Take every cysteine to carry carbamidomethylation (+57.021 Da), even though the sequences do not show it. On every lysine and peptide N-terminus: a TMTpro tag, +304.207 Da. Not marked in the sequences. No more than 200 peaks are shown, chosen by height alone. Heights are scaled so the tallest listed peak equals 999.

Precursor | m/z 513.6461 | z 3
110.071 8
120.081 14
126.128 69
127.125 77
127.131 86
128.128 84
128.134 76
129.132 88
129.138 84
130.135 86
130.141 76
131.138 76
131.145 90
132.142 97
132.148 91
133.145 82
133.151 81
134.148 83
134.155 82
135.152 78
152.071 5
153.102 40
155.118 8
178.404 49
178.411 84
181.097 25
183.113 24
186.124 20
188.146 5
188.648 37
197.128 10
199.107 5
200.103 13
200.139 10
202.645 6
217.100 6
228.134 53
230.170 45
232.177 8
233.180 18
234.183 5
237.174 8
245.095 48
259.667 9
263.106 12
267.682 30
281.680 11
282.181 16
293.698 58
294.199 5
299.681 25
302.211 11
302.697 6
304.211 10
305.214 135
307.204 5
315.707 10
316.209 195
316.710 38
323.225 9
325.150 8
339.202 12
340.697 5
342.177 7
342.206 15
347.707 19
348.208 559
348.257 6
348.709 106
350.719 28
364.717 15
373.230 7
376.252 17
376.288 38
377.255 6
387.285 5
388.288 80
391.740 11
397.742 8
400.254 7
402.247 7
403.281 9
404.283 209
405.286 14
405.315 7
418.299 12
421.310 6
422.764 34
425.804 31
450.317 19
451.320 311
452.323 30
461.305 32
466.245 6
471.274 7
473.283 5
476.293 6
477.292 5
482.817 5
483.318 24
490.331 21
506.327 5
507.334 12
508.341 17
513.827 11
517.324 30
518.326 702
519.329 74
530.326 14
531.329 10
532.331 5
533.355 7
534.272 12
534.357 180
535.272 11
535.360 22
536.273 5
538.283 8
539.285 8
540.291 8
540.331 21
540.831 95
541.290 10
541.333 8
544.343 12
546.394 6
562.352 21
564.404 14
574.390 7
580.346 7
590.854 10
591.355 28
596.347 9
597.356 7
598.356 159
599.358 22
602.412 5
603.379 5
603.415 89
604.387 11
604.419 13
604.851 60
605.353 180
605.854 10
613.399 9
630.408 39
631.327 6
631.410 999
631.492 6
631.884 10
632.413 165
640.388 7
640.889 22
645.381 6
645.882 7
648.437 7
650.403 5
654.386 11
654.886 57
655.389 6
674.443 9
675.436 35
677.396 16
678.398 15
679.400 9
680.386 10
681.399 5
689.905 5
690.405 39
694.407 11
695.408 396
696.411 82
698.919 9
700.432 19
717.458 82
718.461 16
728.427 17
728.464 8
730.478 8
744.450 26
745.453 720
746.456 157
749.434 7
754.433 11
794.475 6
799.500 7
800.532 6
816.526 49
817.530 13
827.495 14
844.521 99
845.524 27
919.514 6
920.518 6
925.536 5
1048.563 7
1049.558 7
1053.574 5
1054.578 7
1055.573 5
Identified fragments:
tag reporter: 126.13
tag reporter: 127.13
tag reporter: 127.13
tag reporter: 128.13
tag reporter: 128.13
tag reporter: 129.13
tag reporter: 129.14
tag reporter: 130.14
tag reporter: 130.14
tag reporter: 131.14
tag reporter: 131.15
tag reporter: 132.14
tag reporter: 132.15
tag reporter: 133.15
tag reporter: 133.15
tag reporter: 134.15
tag reporter: 134.16
tag reporter: 135.15
VP internal: 197.13
NI-CO internal: 200.14
PM(ox)-CO internal: 217.10
NI internal: 228.13
PM(ox) internal: 245.10
y2-CH4SO 2+: 267.68
y2 2+: 299.68
whole tag: 305.21
y3-CH4SO 2+: 316.21
y3-CH4SO 2+ isotope: 316.71
NIN internal: 342.18
y3 2+: 348.21
y3 2+ isotope: 348.71
a1: 376.29
y4 2+: 397.74
b1: 404.28
b1 isotope: 405.29
y1: 451.32
y1 isotope: 452.32
a2: 490.33
b2: 518.33
b2 isotope: 519.33
y2-CH4SO: 534.36
y2-CH4SO isotope: 535.36
y2-H2O: 580.35
y2: 598.36
y2 isotope: 599.36
a3: 603.42
a3 isotope: 604.42
b3-H2O: 613.40
b3: 631.41
b3 isotope: 632.41
y3-H2O: 677.40
y3: 695.41
y3 isotope: 696.41
a4: 717.46
a4 isotope: 718.46
b4-NH3: 728.43
y4-CH4SO: 730.48
b4: 745.45
b4 isotope: 746.46
y4: 794.48
a5: 816.53
a5 isotope: 817.53
b5-NH3: 827.50
b5: 844.52
b5 isotope: 845.52
Shortlist:
* VNINVPM(ox)K (0.99)
Theoretical neutral mass: 1537.9147 Da
Precursor mass error: +1.1 ppm
Share of listed intensity explained: 77%
Protein match: Cullin-1 (CUL1, Q13616)
Stretches of unproven order: none

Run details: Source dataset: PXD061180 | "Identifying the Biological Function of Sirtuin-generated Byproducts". Derived from Homo sapiens. Sample details: strain: HCT116; material: cell lysate; extract: soluble fraction after 48-58 °C heat gradient; multiplexed treatments: water control, O-acetyl-ADP-ribose, ADP-ribose, nicotinamide, NAD, AMP (1 mM each). The peptides come from proteins digested with trypsin. The fragmentation method was HCD, and the measurements were made on Orbitrap Fusion Lumos.